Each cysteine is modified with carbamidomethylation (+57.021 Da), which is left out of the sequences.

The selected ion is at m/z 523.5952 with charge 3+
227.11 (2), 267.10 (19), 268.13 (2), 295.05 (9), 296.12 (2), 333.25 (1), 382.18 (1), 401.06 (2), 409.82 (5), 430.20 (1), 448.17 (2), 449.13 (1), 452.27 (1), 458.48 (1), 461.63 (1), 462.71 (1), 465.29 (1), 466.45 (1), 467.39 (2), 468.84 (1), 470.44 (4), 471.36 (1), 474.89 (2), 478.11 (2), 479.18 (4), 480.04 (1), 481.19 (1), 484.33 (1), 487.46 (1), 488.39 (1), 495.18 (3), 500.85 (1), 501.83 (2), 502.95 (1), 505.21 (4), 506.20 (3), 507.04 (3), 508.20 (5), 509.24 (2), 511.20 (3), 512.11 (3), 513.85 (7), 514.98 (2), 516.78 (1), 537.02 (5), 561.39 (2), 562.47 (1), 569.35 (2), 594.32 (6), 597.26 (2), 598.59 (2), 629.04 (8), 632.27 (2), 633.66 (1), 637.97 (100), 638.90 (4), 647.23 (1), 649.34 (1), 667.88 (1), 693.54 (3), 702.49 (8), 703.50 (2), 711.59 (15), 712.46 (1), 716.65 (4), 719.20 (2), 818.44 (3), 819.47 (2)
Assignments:
m/z 267.10: a2
m/z 295.05: b2
m/z 537.02: y9++
m/z 637.97: y11++
m/z 711.59: y12++
Best candidate: FFSN[+0.9840]DQFLVHSVK
P(correct): 0.80
Competing matches: FFSNDQ[+0.9840]FLVHSVK, probability 0.20
Organism: Trypanosoma brucei
Measured neutral mass: 1567.764 Da

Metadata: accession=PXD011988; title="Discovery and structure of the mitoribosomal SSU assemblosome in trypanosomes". Origin (species): Trypanosoma brucei brucei TREU927. Digestion was done with trypsin. Spectra from LTQ Orbitrap Elite. Low-resolution MS/MS; allow 0.5 m/z on fragment masses.